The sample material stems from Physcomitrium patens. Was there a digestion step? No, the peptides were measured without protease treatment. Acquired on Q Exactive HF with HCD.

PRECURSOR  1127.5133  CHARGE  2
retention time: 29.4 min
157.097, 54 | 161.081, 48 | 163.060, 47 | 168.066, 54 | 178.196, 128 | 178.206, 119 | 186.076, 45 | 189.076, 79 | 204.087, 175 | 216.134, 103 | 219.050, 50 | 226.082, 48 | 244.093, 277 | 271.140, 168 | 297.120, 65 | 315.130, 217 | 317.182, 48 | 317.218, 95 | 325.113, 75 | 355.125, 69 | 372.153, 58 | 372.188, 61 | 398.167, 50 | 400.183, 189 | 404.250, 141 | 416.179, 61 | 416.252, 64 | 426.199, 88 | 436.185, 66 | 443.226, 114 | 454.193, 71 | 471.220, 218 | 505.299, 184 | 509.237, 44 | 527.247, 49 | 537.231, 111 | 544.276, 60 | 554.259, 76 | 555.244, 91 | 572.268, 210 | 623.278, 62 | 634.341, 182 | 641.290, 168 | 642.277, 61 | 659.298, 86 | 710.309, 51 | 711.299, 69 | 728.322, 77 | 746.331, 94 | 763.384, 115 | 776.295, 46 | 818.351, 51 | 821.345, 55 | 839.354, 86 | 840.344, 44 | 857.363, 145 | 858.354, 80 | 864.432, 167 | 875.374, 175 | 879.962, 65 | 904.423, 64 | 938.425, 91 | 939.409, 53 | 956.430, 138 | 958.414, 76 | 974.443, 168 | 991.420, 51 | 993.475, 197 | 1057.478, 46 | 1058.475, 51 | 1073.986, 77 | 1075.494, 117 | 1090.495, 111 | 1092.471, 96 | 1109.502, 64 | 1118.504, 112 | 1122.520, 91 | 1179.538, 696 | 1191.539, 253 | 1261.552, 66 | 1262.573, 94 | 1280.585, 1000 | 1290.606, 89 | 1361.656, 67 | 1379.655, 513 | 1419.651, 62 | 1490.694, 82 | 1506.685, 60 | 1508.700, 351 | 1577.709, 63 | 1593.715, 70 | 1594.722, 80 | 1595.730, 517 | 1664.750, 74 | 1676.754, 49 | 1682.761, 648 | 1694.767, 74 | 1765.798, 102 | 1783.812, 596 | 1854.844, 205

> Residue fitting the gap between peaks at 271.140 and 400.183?
For a gap of 129.043, the match is glutamate (E), with residue mass 129.043.

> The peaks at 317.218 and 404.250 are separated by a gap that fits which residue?
The step is 87.032; serine (S) has residue mass 87.032 and matches it.

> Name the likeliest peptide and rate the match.
GVNEATSSEVTGEETEETSKVA
Chance of being right: 99%

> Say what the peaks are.
b2 at 157.10, internal SK at 216.13, internal NE-H2O at 226.08, internal NE at 244.09, b3 at 271.14, internal NEA-H2O at 297.12, internal NEA at 315.13, internal TSK at 317.18, y3 at 317.22, a4 at 372.19, b4 at 400.18, y4 at 404.25, internal NEAT at 416.18, internal TSKV at 416.25, a5 at 443.23, b5-NH3 at 454.19, b5 at 471.22, y5 at 505.30, a6 at 544.28, b6-H2O at 554.26, b6-NH3 at 555.24, b6 at 572.27, y6 at 634.34, b7-H2O at 641.29, b7-NH3 at 642.28, b7 at 659.30, b8-H2O at 728.32, b8 at 746.33, y7 at 763.38, b9-H2O at 857.36, b9-NH3 at 858.35, y8 at 864.43, b9 at 875.37, b10-H2O at 956.43, b10 at 974.44, y9 at 993.48, b11-H2O at 1057.48, b11-H2O 13C at 1058.48, b21-H2O++ at 1073.99, b11 at 1075.49, y21-NH3++ at 1090.50, precursor-H2O++ at 1118.50, y10 at 1122.52, y11 at 1179.54, b13 at 1261.55, y12-H2O at 1262.57, y12 at 1280.59, y13-H2O at 1361.66, y13 at 1379.66, y14-H2O at 1490.69, y14 at 1508.70, y15-H2O at 1577.71, y15 at 1595.73, y16-H2O at 1664.75, y16 at 1682.76, y17-H2O at 1765.80, y17 at 1783.81, y18 at 1854.84

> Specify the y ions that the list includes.
y3, y4, y5, y6, y7, y8, y9, y10, y11, y12, y13, y14, y15, y16, y17 and y18.